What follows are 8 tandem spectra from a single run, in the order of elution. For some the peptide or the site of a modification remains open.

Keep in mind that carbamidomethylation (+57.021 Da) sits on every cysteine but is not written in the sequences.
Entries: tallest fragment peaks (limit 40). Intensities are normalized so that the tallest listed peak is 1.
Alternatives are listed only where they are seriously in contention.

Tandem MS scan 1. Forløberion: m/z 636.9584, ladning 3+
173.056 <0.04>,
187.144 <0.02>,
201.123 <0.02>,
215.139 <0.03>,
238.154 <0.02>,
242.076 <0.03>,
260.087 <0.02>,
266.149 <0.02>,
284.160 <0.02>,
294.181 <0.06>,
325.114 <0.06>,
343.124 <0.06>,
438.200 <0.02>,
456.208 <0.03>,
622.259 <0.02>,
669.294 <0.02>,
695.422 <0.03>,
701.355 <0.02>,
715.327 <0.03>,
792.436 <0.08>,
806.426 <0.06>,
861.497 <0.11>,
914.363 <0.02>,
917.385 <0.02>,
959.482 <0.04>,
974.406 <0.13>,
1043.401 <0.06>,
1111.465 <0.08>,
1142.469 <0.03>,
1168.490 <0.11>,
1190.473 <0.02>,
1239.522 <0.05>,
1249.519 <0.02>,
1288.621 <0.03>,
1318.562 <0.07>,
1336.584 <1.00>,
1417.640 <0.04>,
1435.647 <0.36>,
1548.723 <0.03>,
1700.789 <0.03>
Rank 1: DGSTIVPAGHGSDYEEFK, 0.99
Calculated monoisotopic mass: 1907.8537 Da
Error: -0.2 ppm
Backbone bonds with an ion: 12 of 17
Observed mass: 1907.853 Da
Fragment annotation: b2 (173.056) | int. TI-CO (187.144) | int. TI (215.139) | b3-H2O (242.076) | b3 (260.087) | y2 (294.181) | b4-H2O (343.124) | b5-H2O (456.208) | y5 (715.327) | y7 (917.385) | y8 (974.406) | y9 (1111.465) | y10 (1168.490) | y11 (1239.522) | y12-H2O (1318.562) | y12 (1336.584) | y13-H2O (1417.640) | y13 (1435.647) | y14 (1548.723)

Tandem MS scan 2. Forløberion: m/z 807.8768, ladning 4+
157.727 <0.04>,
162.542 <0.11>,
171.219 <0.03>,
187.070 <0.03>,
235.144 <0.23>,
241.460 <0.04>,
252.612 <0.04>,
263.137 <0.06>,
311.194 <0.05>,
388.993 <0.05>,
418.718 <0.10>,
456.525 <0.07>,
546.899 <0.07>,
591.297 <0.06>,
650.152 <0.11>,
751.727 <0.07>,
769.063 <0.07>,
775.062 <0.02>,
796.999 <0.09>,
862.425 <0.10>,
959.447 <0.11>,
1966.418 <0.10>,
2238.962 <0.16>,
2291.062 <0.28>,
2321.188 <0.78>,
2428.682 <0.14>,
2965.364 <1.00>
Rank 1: VYYFN(+0.98)HITNASQWERPSGSGADGVSEVEK, 0.30; else VYYFNHITN(+0.98)ASQWERPSGSGADGVSEVEK, 0.30
Observed mass: 3227.478 Da
Fragment annotation (best match): a2 (235.144) | b2 (263.137) | y5 (591.297) | y8 (862.425) | y18 2+ (959.447) | y22 (2291.062)

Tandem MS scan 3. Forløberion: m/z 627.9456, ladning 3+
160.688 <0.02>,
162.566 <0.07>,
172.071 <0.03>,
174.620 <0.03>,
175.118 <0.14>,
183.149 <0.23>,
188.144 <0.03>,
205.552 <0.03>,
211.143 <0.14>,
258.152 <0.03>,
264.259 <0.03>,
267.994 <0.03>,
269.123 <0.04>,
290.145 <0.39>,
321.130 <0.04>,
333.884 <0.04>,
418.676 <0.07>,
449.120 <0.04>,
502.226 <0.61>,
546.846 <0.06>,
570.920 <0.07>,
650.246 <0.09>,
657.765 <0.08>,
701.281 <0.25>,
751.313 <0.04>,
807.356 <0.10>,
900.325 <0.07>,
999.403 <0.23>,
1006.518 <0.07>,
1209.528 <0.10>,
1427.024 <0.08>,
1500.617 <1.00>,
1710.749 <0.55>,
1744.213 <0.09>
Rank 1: GNPLVSGFQDDLDPDDR and a sodium ion in place of a proton (+21.982 Da), position not fixed by the fragments, 0.90
Observed mass: 1880.815 Da
Fragment annotation: b2 (172.071) | y1 (175.118) | int. PL-CO (183.149) | int. PL (211.143) | b3 (269.123) | y2 (290.145) | y4 (502.226) | y15 3+ (570.920) | y11 2+ (657.765) | y12 2+ (701.281) | y14 2+ (807.356) | y13 (1500.617) | y15 (1710.749)

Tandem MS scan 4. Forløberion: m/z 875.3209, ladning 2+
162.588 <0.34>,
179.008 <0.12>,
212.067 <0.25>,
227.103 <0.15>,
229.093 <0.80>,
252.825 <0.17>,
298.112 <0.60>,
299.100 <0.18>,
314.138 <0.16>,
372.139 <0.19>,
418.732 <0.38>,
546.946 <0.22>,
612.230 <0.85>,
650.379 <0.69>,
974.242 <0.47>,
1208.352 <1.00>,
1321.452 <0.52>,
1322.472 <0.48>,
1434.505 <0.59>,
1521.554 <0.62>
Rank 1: NNSLLSFGGDDDDDED + a sodium ion in place of a proton (+21.982 Da) (site open), 0.40
Observed mass: 1748.627 Da
Fragment annotation: b2-NH3 (212.067) | b2 (229.093) | b3-H2O (298.112) | b3-NH3 (299.100) | y9 (974.242) | y11 (1208.352) | y12 (1321.452) | y13 (1434.505) | y14 (1521.554)

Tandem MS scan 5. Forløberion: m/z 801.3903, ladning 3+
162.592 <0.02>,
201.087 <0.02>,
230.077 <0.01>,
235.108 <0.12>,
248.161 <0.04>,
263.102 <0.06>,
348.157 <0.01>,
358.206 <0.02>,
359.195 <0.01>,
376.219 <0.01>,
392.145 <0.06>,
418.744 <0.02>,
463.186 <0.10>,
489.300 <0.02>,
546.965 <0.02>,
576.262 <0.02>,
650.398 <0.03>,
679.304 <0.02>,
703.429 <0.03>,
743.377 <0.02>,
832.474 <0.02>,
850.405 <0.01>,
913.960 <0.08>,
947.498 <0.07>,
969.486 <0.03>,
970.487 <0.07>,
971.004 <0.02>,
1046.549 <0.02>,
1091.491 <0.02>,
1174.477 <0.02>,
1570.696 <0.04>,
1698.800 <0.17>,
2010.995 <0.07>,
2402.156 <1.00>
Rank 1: DFEALKAEETAEVDETLLQTK with a sodium ion in place of a proton (+21.982 Da); the site is not settled, 0.90
Observed mass: 2401.149 Da
Fragment annotation: int. EA (201.087) | a2 (235.108) | y2 (248.161) | b2 (263.102) | int. FEA (348.157) | y3-H2O (358.206) | y3-NH3 (359.195) | y3 (376.219) | b3 (392.145) | b4 (463.186) | y4 (489.300) | b5 (576.262) | y6 (703.429) | y7 (832.474) | y16 2+ (913.960) | y8 (947.498) | y17 2+ (970.487) | b14 (1570.696) | y15 (1698.800) | y18 (2010.995) | prec (2402.156)

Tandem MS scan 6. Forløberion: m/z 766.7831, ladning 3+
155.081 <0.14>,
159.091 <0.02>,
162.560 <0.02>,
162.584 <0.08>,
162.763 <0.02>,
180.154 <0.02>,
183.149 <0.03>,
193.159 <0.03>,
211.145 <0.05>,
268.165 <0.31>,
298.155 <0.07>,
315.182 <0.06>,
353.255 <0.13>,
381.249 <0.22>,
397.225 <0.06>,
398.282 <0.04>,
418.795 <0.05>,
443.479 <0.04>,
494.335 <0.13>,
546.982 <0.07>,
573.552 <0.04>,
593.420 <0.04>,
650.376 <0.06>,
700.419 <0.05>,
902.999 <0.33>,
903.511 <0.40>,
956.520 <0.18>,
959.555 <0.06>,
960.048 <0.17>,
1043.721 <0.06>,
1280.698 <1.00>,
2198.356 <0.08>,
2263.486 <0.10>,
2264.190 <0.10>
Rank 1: PGIILPIWKPINPSLGEQVAR, 0.90
Calculated monoisotopic mass: 2297.3260 Da
Error: +0.7 ppm
Backbone bonds with an ion: 6 of 20
Observed mass: 2297.327 Da
Fragment annotation: b2 (155.081) | imm(W) (159.091) | int. LP-CO (183.149) | int. LP (211.145) | b3 (268.165) | int. WK (315.182) | a4 (353.255) | b4 (381.249) | int. PIW (397.225) | b5 (494.335) | y16 2+ (902.999) | y9 (956.520) | y17 2+ (959.555) | y12 (1280.698)

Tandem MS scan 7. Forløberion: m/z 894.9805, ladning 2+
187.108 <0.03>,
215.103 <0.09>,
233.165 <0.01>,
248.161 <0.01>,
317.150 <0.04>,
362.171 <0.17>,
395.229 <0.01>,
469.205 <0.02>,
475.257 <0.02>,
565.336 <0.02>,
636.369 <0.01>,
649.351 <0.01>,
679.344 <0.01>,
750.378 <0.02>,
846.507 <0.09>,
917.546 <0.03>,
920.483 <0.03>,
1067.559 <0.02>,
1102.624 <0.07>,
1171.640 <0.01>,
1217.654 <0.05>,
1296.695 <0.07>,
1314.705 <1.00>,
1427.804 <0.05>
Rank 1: no peptide assigned
Observed mass: 1787.946 Da

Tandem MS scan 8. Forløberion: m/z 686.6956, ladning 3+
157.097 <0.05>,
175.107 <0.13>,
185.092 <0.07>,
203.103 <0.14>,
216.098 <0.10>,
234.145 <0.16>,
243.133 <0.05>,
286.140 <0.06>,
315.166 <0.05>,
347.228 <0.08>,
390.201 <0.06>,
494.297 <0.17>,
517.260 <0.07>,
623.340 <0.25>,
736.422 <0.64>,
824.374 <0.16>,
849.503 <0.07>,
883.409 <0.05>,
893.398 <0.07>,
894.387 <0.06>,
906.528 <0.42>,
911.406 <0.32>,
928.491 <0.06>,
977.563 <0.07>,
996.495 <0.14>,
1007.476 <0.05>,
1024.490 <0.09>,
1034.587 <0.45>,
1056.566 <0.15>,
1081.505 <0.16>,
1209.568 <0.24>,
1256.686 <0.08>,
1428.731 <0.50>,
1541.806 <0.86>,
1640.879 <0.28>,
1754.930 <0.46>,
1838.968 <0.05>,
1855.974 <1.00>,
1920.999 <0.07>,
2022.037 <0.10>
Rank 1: TTTNVLGDSIGAGIIEFLSK with a sodium ion in place of a proton (+21.982 Da); the site is not settled, 0.90
Observed mass: 2057.065 Da
Fragment annotation: a2 (175.107) | b2-H2O (185.092) | b2 (203.103) | int. TN (216.098) | y2 (234.145) | int. IE (243.133) | b3-H2O (286.140) | int. TNV (315.166) | y3 (347.228) | int. IEF (390.201) | y4 (494.297) | b5 (517.260) | y5 (623.340) | y6 (736.422) | b8 (824.374) | y7 (849.503) | a9 (883.409) | b9-H2O (893.398) | b9-NH3 (894.387) | y8 (906.528) | b9 (911.406) | y18 2+ (928.491) | y9 (977.563) | a10 (996.495) | b10 (1024.490) | y10 (1034.587) | b11 (1081.505) | b13 (1209.568) | y14 (1428.731) | y15 (1541.806) | y16 (1640.879) | y17 (1754.930) | y18 (1855.974)

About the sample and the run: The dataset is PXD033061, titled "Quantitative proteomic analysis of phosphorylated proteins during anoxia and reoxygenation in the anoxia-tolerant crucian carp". The biological source of the sample is Carassius carassius. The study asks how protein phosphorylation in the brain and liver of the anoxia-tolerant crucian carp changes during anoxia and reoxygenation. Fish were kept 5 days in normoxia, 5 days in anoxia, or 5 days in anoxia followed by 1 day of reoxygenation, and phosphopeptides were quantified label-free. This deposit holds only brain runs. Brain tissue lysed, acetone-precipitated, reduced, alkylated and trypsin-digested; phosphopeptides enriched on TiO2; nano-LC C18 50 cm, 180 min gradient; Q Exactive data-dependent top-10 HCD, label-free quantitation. Peptides were generated by digestion with trypsin. Instrument: Q Exactive.